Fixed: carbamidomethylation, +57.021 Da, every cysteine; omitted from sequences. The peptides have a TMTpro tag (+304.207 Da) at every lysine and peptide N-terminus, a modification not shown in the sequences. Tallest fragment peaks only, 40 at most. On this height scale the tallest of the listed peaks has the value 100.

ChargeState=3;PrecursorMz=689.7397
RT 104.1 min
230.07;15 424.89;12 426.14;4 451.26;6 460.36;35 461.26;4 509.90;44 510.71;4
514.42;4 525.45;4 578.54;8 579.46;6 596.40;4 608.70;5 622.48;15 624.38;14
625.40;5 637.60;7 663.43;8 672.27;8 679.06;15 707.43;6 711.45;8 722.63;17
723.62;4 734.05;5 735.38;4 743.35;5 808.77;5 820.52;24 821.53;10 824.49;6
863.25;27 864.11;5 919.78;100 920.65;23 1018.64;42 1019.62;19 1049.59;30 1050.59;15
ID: ETSLLAVPGALSPLAIPN
P(correct): 0.90
Alternative assignments: none
Modifications: only the fixed ones | Theoretical neutral mass: 2066.1948 Da | Precursor mass error: +1.2 ppm | Bond coverage: 9 of 17 | Source protein: Polypyrimidine tract-binding protein 2 (PTBP2, Q9UKA9) | Protein's organism: Homo sapiens | Order taken from the database: E1-L4, P8-A10, P13-A15, P17-N18
Fragment ions: 230.07 [y2], 424.89 [b5 2+], 460.36 [b6 2+], 509.90 [b7 2+], 622.48 [b10 2+ or b3], 624.38 [y6], 625.40 [y6 iso1], 679.06 [b11 2+], 707.43 [a4], 711.45 [y7], 722.63 [b12 2+], 735.38 [b4], 820.52 [a5], 824.49 [y8], 863.25 [b15 2+], 919.78 [b16 2+], 1018.64 [b7], 1019.62 [b7 iso1], 1049.59 [y11], 1050.59 [y11 iso1]

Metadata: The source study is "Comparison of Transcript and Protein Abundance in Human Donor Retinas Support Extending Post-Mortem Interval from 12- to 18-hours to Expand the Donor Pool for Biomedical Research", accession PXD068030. Species of origin: Homo sapiens. The protease used was trypsin. These are CID spectra acquired on Orbitrap Eclipse. Expect fragment mass errors of up to 0.5 m/z.